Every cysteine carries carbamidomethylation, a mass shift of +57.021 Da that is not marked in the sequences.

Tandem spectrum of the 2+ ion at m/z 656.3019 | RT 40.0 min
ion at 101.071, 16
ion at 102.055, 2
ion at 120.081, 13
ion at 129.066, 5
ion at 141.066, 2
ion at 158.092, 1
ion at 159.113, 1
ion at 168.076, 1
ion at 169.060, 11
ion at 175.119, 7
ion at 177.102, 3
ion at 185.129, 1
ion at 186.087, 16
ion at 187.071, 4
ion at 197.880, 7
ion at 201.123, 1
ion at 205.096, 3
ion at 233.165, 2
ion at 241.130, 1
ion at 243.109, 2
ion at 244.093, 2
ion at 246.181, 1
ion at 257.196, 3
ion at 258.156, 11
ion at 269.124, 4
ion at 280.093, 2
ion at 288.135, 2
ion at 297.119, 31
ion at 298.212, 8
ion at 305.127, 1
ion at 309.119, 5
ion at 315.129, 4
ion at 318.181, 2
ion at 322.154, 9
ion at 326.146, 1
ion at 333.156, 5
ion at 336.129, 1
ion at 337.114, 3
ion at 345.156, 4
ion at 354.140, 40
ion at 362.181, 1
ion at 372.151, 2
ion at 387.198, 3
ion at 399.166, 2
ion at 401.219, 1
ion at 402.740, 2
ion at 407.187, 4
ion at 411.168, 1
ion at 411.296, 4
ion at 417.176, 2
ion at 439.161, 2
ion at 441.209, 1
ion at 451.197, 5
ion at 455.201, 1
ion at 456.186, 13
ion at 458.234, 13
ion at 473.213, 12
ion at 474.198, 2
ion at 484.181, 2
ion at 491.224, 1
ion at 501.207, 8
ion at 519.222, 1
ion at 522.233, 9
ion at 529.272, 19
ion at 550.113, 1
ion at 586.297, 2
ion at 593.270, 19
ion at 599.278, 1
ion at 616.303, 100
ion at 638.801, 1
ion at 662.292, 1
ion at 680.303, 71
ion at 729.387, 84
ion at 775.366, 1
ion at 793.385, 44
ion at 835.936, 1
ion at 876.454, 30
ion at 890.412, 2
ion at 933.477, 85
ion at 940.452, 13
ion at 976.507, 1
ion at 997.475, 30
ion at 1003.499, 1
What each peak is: y1 = 175.119, y2 = 322.154, y3 = 451.197, y4 = 522.233, y5 = 593.270, y6 = 680.303, y7 = 793.385, y8 = 940.452, y9 = 997.475, b2 = 187.071, b3 = 315.129, b4 = 372.151, b5 = 519.222, y1-NH3 = 158.092, y2-CH4SO = 258.156, y2-NH3 = 305.127, y3-CH4SO = 387.198, y4-CH4SO = 458.234, y5-CH4SO = 529.272, y6-CH4SO = 616.303, y6-H2O = 662.292, y7-CH4SO = 729.387, y8-CH4SO = 876.454, y9-CH4SO = 933.477, b2-H2O = 169.060, b3-H2O = 297.119, b4-H2O = 354.140, b5-H2O = 501.207, a1 = 102.055, a5 = 491.224, int(GQG) = 243.109, int(GFI) = 318.181, int(QGF) = 333.156, imm Q = 101.071, imm F = 120.081
ID: EGQGFISAAEM[Oxidation]R (99%)
Modified residues: oxidation on M11 | Formula: C54H86N16O20S | Bonds covered: 10 of 11 | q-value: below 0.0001 | Measured neutral mass: 1310.589 Da

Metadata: The sample was sourced from Schistosoma mansoni. Experimental condition: material: esophageal fragment of adult worm; time: adult, 45 days after mouse infection. Digestion: trypsin. Spectra were acquired on Q Exactive HF.